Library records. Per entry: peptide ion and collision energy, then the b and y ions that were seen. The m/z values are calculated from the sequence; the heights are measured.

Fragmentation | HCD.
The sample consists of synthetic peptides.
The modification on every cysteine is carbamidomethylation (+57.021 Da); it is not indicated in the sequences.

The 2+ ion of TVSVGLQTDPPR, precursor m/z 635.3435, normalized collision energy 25
175.119=3 <y1>
201.123=50 <b2>
272.172=3 <y2>
288.155=20 <b3>
357.182=2 <y6^2>
369.224=100 <y3>
387.224=4 <b4>
413.725=2 <y7^2>
442.235=3 <y8^2>
444.245=3 <b5>
484.251=8 <y4>
491.769=8 <y9^2>
535.285=35 <y10^2>
557.329=3 <b6>
584.820=2 <y11^2>
585.299=20 <y5>
685.388=3 <b7>
713.358=28 <y6>
786.436=1 <b8>
826.442=12 <y7>
883.463=65 <y8>
901.463=10 <b9>
982.532=12 <y9>
998.515=1 <b10>
1069.564=54 <y10>
1095.568=1 <b11>
1168.632=1 <y11>

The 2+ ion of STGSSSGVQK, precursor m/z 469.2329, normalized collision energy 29
147.113=14 <y1>
189.087=32 <b2>
275.171=11 <y2>
425.717=2 <y9^2>
431.261=3 <y4>
518.293=8 <y5>
605.325=18 <y6>
692.357=18 <y7>
749.379=100 <y8>

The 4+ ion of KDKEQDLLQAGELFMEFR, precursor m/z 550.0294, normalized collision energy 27
175.119=8 <y1>
226.119=1 <y3^2>
244.129=1 <b2>
291.639=8 <y4^2>
322.187=19 <y2>
365.173=21 <y5^2>
366.865=6 <b9^3>
390.544=5 <b10^3>
409.551=5 <b11^3>
421.715=8 <y6^2>
429.222=17 <b7^2>
451.230=38 <y3>
452.565=4 <b12^3>
485.764=11 <b8^2>
501.267=1 <b4>
549.793=62 <b9^2>
582.270=88 <y4>
585.312=13 <b10^2>
613.822=25 <b11^2>
629.325=2 <b5>
670.837=4 <y11^2>
678.344=100 <b12^2>
727.379=3 <y12^2>
729.339=82 <y5>
734.886=39 <b13^2>
744.352=1 <b6>
808.420=9 <b14^2>
842.423=18 <y6>
857.436=4 <b7>
970.520=21 <b8>
1028.487=2 <y8>
1098.579=2 <b9>

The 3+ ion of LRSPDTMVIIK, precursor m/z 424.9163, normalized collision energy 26
147.113=56 <y1>
260.197=50 <y2>
285.156=11 <b5^2>
335.680=20 <b6^2>
357.224=19 <b3>
373.281=50 <y3>
472.349=100 <y4>
502.278=10 <y9^2>
569.304=60 <b5>
580.329=13 <y10^2>
603.390=41 <y5>
670.352=75 <b6>
704.438=23 <y6>
801.392=37 <b7>

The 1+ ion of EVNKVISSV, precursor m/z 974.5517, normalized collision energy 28
229.118=4 <b2>
343.161=12 <b3>
471.256=35 <b4>
570.325=100 <b5>
632.398=8 <y6>
683.409=70 <b6>
746.441=8 <y7>
770.441=19 <b7>
857.473=15 <b8>

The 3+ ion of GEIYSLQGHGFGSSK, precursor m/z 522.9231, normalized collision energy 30
147.113=13 <y1>
161.092=1 <y3^2>
187.071=31 <b2>
234.145=2 <y2>
263.137=2 <y5^2>
300.155=12 <b3>
360.177=2 <y7^2>
378.198=3 <y4>
388.688=4 <y8^2>
452.717=7 <y9^2>
509.259=24 <y10^2>
550.251=2 <b5>
552.775=68 <y11^2>
582.288=11 <y6>
634.307=100 <y12^2>
663.335=4 <b6>
690.849=32 <y13^2>
719.347=7 <y7>
776.369=15 <y8>
904.427=7 <y9>
1017.511=2 <y10>
1104.543=4 <y11>

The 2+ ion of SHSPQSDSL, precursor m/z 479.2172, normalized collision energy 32
110.071=9 <immonium H>
132.102=87 <y1>
219.134=100 <y2>
225.098=99 <b2>
269.124=15 <b5^2>
312.130=95 <b3>
312.640=5 <b6^2>
334.161=2 <y3>
370.154=3 <b7^2>
409.183=7 <b4>
413.670=4 <b8^2>
421.193=2 <y4>
537.242=54 <b5>
624.274=13 <b6>
739.301=40 <b7>
826.333=25 <b8>

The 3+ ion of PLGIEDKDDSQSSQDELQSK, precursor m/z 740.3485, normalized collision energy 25
147.113=5 <y1>
211.144=37 <b2>
234.145=18 <y2>
268.166=15 <b3>
362.203=8 <y3>
381.250=10 <b4>
467.727=4 <y8^2>
475.287=9 <y4>
492.238=4 <b9^2>
510.292=8 <b5>
511.243=3 <y9^2>
535.754=2 <b10^2>
575.273=2 <y10^2>
599.783=13 <b11^2>
604.330=15 <y5>
625.319=6 <b6>
643.299=9 <b12^2>
676.302=2 <y12^2>
686.815=4 <b13^2>
719.357=23 <y6>
750.844=5 <b14^2>
797.863=7 <y14^2>
808.358=9 <b15^2>
847.416=15 <y7>
855.377=12 <y15^2>
872.879=9 <b16^2>
919.898=20 <y16^2>
929.421=3 <b17^2>
934.448=22 <y8>
976.440=7 <y17^2>
983.468=3 <b9>
993.450=6 <b18^2>
1004.951=100 <y18^2>
1021.480=31 <y9>
1061.493=19 <y19^2>
1070.500=5 <b10>
1149.538=2 <y10>
1198.559=4 <b11>
1236.570=4 <y11>
1285.591=3 <b12>
1466.624=2 <y13>

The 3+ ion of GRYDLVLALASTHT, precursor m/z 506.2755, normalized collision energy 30
120.066=2 <y1>
214.130=1 <b2>
246.614=1 <b4^2>
257.124=32 <y2>
258.624=1 <y5^2>
303.156=3 <b5^2>
315.166=7 <y6^2>
350.685=1 <y7^2>
352.690=6 <b6^2>
358.172=10 <y3>
377.193=1 <b3>
407.227=1 <y8^2>
409.232=10 <b7^2>
444.751=9 <b8^2>
445.204=33 <y4>
492.220=19 <b4>
501.293=1 <b9^2>
516.241=72 <y5>
605.304=58 <b5>
629.325=45 <y6>
700.362=41 <y7>
704.373=100 <b6>
730.399=1 <y13^2>
813.446=14 <y8>
817.457=37 <b7>
888.494=45 <b8>
1001.578=2 <b9>

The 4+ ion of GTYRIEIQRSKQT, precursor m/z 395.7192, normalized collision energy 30
120.066=31 <y1>
159.076=22 <b2>
248.124=3 <y2>
374.209=5 <y6^2>
376.219=2 <y3>
420.246=16 <y10^3>
430.751=8 <y7^2>
444.918=2 <b11^3>
463.251=15 <y4>
474.600=100 <y11^3>
478.241=5 <b4>
487.604=8 <b12^3>
495.272=4 <y8^2>
508.283=7 <y12^3>
551.814=3 <y9^2>
619.352=2 <y5>
629.865=7 <y10^2>
666.873=4 <b11^2>
711.397=3 <y11^2>
747.411=4 <y6>

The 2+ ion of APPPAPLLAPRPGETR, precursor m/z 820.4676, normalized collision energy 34
169.097=44 <b2>
175.119=22 <y1>
266.150=23 <b3>
276.167=38 <y2>
363.203=13 <b4>
434.240=6 <b5>
559.283=11 <y5>
603.851=10 <y11^2>
687.896=18 <y13^2>
736.423=100 <y14^2>
784.949=50 <y15^2>
883.474=5 <y8>
1206.695=9 <y11>
1364.769=18 <b14>
1374.785=25 <y13>
1471.838=30 <y14>

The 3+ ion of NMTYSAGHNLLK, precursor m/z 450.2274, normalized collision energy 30
147.113=48 <y1>
244.166=4 <y4^2>
246.091=19 <b2>
260.197=17 <y2>
312.695=10 <y5^2>
341.206=18 <y6^2>
347.138=2 <b3>
373.281=5 <y3>
376.724=30 <y7^2>
420.240=68 <y8^2>
487.324=22 <y4>
501.772=55 <y9^2>
552.296=29 <y10^2>
617.816=3 <y11^2>
624.383=12 <y5>
681.404=37 <y6>
752.441=35 <y7>
839.473=100 <y8>
1002.537=8 <y9>